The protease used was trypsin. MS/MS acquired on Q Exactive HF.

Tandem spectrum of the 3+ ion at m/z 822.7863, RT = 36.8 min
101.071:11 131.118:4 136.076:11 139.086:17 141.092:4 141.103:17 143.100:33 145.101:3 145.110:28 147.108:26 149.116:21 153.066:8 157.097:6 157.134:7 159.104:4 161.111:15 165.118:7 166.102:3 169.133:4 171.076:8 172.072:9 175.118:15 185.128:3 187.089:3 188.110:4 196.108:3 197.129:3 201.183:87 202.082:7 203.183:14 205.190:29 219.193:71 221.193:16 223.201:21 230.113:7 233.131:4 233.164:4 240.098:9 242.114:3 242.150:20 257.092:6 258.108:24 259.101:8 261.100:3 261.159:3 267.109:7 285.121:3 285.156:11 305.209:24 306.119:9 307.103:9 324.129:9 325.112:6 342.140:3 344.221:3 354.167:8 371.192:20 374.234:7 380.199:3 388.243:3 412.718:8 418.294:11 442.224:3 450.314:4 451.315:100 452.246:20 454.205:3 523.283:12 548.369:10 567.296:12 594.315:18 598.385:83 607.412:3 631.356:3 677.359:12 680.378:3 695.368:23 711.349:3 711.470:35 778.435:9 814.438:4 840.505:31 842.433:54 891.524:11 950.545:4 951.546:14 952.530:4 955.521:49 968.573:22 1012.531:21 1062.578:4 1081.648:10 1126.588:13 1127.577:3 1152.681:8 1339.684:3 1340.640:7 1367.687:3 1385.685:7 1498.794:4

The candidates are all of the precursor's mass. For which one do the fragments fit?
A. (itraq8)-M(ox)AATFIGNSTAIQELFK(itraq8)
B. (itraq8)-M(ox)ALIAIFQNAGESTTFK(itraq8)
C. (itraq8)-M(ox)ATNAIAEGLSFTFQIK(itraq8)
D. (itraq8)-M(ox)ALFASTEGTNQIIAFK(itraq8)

A fits best.

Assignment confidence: high
Assigned peaks:
m/z 451.315: y1
m/z 598.385: y2
m/z 711.470: y3
m/z 840.505: y4
m/z 968.573: y5
m/z 1081.648: y6
m/z 1152.681: y7
m/z 452.246: b1
m/z 523.283: b2
m/z 594.315: b3
m/z 695.368: b4
m/z 842.433: b5
m/z 955.521: b6
m/z 1012.531: b7
m/z 1126.588: b8
m/z 1385.685: b11
m/z 1498.794: b12
m/z 950.545: y5-H2O
m/z 951.546: y5-NH3
m/z 677.359: b4-H2O
m/z 778.435: b5-CH4SO
m/z 891.524: b6-CH4SO
m/z 1062.578: b8-CH4SO
m/z 1367.687: b11-H2O
m/z 814.438: a5
m/z 259.101: internal GNS
m/z 285.156: internal IGN
m/z 371.192: internal IQE
m/z 442.224: internal AIQE
m/z 101.071: Imm-Q
m/z 305.209: tag ion